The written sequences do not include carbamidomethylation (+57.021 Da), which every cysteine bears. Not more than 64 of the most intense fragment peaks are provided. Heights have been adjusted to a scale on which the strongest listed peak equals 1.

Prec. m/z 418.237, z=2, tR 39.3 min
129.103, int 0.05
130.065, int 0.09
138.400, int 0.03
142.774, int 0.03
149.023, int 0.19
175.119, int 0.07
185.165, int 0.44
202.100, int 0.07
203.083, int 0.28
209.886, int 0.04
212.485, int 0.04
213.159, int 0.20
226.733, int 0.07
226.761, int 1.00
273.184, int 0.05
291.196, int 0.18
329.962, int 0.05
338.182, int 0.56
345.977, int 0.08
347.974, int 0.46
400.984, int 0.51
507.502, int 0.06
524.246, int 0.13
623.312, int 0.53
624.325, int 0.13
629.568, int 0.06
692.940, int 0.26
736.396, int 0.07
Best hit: VIVADYR
P(correct): 99%
Theoretical neutral mass: 834.4600 Da; Cleavage: one end was not made by the enzyme
Annotated peaks: 175.12 is y1 | 185.17 is a2 | 213.16 is b2 | 338.18 is y2 | 524.25 is y4 | 623.31 is y5 | 736.40 is y6

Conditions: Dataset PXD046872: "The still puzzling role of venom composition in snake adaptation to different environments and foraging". Experimental condition: material: venom (pooled per species); extract: in-solution tryptic digest (FASP); setting: wild-caught, Amazon rainforest. The proteins were cleaved with trypsin. For these measurements the instrument was Orbitrap Exploris 480.